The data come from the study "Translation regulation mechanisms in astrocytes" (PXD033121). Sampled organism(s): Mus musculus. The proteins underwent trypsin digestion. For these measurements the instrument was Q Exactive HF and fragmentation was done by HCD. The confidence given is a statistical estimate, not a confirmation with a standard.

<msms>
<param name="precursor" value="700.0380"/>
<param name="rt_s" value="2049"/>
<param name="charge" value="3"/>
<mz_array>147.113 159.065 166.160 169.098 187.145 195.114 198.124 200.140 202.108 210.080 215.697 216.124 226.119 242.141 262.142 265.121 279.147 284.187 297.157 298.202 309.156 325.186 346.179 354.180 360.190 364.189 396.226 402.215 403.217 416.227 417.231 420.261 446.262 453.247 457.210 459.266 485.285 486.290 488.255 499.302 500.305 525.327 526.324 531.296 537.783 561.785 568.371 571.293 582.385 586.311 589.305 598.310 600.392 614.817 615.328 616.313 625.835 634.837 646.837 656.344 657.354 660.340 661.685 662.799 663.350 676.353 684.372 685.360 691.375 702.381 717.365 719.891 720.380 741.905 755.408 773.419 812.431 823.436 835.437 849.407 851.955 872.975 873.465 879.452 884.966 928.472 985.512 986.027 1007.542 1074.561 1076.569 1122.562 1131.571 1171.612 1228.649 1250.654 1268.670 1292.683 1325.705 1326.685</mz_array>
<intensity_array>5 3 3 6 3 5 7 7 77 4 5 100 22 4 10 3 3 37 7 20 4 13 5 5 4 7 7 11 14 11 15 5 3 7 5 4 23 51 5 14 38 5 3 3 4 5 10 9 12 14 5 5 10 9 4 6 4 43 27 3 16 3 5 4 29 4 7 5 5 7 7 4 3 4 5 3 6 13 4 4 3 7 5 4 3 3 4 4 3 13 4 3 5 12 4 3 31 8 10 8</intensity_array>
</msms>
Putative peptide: [+57.0215]-APQVYTIPPPKEQMAKDK
ID confidence: 80%
Other contenders: nothing close
Neutral mass: 2097.092 Da
Peak assignments: 147.11 y1+, 198.12 a2+, 226.12 b2+, 262.14 y2+, 325.19 internal-PQV, 346.18 internal-VYT-H2O, 354.18 b3+, 364.19 internal-VYT, 420.26 internal-PPPK, 453.25 b4+, 488.26 internal-PQVY, 537.78 y9++, 586.31 y10++, 616.31 b5+, 625.84 y11-H2O++, 634.84 y11++, 657.35 y17+++, 691.38 y12++, 702.38 internal-PQVYTI, 717.37 b6+, 720.38 y6+, 741.91 y13++, 812.43 b7-H2O+, 823.44 y14++, 849.41 y7+, 872.98 y15++, 928.47 y16-NH3++, 985.51 y17++, 1074.56 y9+, 1171.61 y10+, 1250.65 y11-H2O+, 1268.67 y11+